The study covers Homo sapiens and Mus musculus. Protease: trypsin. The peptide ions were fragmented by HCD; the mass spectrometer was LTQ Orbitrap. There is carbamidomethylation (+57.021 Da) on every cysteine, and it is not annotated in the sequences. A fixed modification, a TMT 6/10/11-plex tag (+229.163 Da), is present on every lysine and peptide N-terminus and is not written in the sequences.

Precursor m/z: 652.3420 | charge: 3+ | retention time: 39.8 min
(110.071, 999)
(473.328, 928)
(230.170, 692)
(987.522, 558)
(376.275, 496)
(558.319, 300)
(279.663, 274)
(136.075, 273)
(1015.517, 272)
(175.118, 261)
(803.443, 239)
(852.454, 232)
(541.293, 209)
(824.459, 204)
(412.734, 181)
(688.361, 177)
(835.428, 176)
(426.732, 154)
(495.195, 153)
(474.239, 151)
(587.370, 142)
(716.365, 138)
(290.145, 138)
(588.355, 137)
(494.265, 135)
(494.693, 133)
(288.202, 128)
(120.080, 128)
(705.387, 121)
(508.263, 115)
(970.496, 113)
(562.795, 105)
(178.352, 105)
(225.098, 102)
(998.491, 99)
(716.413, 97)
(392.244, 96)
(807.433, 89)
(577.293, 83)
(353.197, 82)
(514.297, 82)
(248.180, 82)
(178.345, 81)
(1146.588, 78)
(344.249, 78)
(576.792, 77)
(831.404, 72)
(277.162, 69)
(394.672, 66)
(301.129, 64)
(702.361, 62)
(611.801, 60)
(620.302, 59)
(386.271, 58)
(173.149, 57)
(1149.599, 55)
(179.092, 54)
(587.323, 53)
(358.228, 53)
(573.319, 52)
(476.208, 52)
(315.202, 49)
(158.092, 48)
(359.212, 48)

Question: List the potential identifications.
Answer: RGDFFYHSENPK (very strong)

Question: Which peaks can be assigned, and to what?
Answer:
- y(1), 376.275
- y(2), 473.328
- y(3), 587.370
- y(4), 716.413
- y(5), 803.443
- b(1), 386.271
- b(3), 558.319
- b(3) 2+, 279.663
- b(4), 705.387
- b(4) 2+, 353.197
- b(5), 852.454
- b(5) 2+, 426.732
- b(6), 1015.517
- b(6) 2+, 508.263
- b(7) 2+, 576.792
- b(8) 2+, 620.302
- b(3)-NH3, 541.293
- b(4)-NH3, 688.361
- b(5)-NH3, 835.428
- b(6)-NH3, 998.491
- a(5), 824.459
- a(6), 987.522
- int. HS, 225.098
- int. YH, 301.129
- immonium H, 110.071
- immonium F, 120.080
- immonium Y, 136.075
- tag ion, 230.170
- b(7) 2+ iso1, 577.293

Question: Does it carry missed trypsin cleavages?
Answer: 1 in total, after R1.

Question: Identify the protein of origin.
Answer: Transmembrane protein 43 (TMEM43, Q9BTV4, Homo sapiens), residues 221 to 232 (other genes whose proteins hold it: 1).